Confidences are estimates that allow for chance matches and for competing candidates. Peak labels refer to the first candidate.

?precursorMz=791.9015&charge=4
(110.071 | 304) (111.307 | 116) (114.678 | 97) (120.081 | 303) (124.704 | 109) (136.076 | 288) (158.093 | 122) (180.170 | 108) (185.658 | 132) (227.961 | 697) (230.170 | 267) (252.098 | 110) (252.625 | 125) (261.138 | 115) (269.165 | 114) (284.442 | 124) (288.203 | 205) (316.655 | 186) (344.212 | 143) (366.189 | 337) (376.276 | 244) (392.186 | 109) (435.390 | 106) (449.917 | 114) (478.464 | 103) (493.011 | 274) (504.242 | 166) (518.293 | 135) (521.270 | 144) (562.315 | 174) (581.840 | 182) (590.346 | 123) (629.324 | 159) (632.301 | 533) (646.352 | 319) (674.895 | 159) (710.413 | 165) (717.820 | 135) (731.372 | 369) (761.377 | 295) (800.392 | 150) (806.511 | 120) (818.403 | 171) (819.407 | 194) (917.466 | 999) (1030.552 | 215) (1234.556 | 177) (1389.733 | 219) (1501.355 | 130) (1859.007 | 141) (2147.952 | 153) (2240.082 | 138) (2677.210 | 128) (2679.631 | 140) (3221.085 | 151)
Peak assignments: 288.203 [y(2)], 518.293 [y(4)], 646.352 [y(5)], 761.377 [y(6)], 917.466 [y(8)], 1030.552 [y(9)], 344.212 [b(2)], 504.242 [b(3)], 632.301 [b(4)], 731.372 [b(5)], 818.403 [b(6)], 1234.556 [b(10)], 158.093 [y(1)-NH3], 629.324 [y(5)-NH3], 800.392 [b(6)-H2O], 230.170 [whole tag]
Putative IDs:
1) (+229.16)-GGC(+57.02)QVSEASEQSLTITSGLLGVDQTELR - 0.90
PTMs: a TMT 6/10/11-plex tag on the N-terminus and carbamidomethylation on C3 | Elemental formula: C128[13C]4H223N36[15N]O50S | Error: -3.2 ppm | Matched intensity: 39% | Cleavages seen: 12 of 27 | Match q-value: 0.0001 | Protein's organism: Drosophila melanogaster | Observed mass: 3163.577 Da

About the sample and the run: The sample was sourced from Drosophila melanogaster. Sample conditions: material: embryos; time: 18-24 h after egg laying; extract: anti-HA immunoprecipitation; mixed conditions: BRWD3-HA IP and Oregon-R control IP, 3 replicates each. The proteins were cleaved with trypsin. Instrument: Orbitrap Fusion (fragmentation by HCD).